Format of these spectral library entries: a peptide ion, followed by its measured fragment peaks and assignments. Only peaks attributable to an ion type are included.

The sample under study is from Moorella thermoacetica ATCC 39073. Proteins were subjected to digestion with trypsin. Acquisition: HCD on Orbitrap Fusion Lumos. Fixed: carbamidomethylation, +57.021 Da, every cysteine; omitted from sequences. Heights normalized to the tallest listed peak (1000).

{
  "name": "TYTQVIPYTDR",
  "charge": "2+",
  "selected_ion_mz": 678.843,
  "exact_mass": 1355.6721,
  "mz": [136.076,158.092,175.119,185.165,200.138,212.103,213.160,228.134,230.114,237.123,265.118,311.172,326.159,329.182,348.158,366.167,391.195,476.213,477.193,487.257,494.226,554.253,575.285,593.292,633.301,634.284,651.310,669.837,688.364,746.381,747.364,764.395,863.462,974.496,991.521,1092.568],
  "intensity": [112,21,181,80,27,36,34,45,213,479,191,38,29,177,59,44,28,79,24,21,60,28,68,55,32,77,1000,36,20,28,20,586,444,70,201,322],
  "annotation": ["imm Y","y1-NH3","y1","internal VI-CO","internal QV-CO","internal TQ-H2O","internal VI","internal QV","internal TQ","a2","b2","internal TQV-H2O","y5²⁺","internal TQV","b3-H2O","b3","y3","b4-H2O","b4-NH3","y8-H2O²⁺","b4","y4","b5-H2O","b5","y5-H2O","y5-NH3","y5","parent-H2O²⁺","b6-H2O","y6-H2O","y6-NH3","y6","y7","y8-NH3","y8","y9"]
}
Est. probability: 99%

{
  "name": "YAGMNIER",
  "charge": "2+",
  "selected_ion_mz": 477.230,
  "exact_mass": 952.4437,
  "mz": [136.076,175.119,207.113,235.108,286.150,292.130,417.246,531.289,662.331,719.352,790.389],
  "intensity": [820,278,471,133,53,83,54,168,83,1000,524],
  "annotation": ["imm Y","y1","a2","b2","y2-H2O","b3","y3","y4","y5","y6","y7"]
}
Est. probability: 99%

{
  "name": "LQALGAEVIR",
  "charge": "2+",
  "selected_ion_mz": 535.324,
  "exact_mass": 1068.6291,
  "mz": [175.119,225.124,242.150,288.203,313.187,469.776,644.374,757.458,828.495,939.533],
  "intensity": [325,116,354,94,222,111,462,352,1000,100],
  "annotation": ["y1","b2-NH3","b2","y2","b3","y9-H2O²⁺","y6","y7","y8","y9-NH3"]
}
Est. probability: 99%

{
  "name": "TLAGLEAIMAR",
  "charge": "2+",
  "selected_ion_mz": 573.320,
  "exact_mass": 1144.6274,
  "mz": [143.118,157.134,171.113,173.093,175.120,185.129,187.144,197.129,201.087,215.139,242.150,243.134,246.156,268.166,286.177,314.172,325.187,343.199,371.195,377.197,427.256,490.281,561.319,672.353,690.361,803.444,860.467,931.504],
  "intensity": [43,24,20,27,86,33,799,68,107,307,42,32,20,22,43,84,35,49,20,69,204,82,214,21,357,100,448,1000],
  "annotation": ["internal GL-CO","internal LA-CO","internal GL","internal EA-CO","y1","internal LA","a2","b2-H2O","internal EA","b2","internal LAG","internal LE","y2","b3-H2O","b3","internal LEA","b4-H2O","b4","internal AGLE","y3","internal LEAI","y4","y5","y6-H2O","y6","y7","y8","y9"]
}
Est. probability: 99%

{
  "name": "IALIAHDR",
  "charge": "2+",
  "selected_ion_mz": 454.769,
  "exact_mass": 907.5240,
  "mz": [110.072,157.134,158.092,175.119,185.129,298.212,306.164,362.710,427.205,498.242,611.325,724.412,795.449],
  "intensity": [138,323,154,1000,433,178,135,133,182,871,670,573,436],
  "annotation": ["imm H","a2","y1-NH3","y1","b2","b3","y5²⁺","y6²⁺","y3","y4","y5","y6","y7"]
}
Est. probability: 99%